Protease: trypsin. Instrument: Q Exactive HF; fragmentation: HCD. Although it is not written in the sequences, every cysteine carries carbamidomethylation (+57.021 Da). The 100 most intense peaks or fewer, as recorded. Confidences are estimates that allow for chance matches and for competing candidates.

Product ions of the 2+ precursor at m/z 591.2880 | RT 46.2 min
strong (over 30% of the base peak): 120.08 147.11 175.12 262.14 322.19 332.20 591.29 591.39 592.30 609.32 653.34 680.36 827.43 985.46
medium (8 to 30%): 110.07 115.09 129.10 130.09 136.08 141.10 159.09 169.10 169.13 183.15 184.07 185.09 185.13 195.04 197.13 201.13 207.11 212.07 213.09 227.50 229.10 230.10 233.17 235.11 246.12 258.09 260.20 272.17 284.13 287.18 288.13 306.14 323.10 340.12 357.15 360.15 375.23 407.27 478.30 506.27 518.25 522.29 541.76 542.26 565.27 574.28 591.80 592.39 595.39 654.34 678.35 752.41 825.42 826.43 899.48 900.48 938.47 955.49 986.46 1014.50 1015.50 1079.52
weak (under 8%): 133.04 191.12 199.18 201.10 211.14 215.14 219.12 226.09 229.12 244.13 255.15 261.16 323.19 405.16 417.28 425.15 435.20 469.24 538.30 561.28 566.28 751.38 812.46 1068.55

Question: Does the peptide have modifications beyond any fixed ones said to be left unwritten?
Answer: Nope.

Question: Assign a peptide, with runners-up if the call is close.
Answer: VPCFLAGDFR
Match confidence: very high, 99%

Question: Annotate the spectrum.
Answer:
Imm-F	120.08
Imm-C(cam)	133.04
a2+	169.13
y1+	175.12
b2+	197.13
y2+	322.19
y2+ iso1	323.19
b3+	357.15
y9++	541.76
y9++ iso1	542.26
y5+	565.27
precursor++	591.29
y6+	678.35
y7+	825.42
y7+ iso1	826.43
y8+	985.46
y8+ iso1	986.46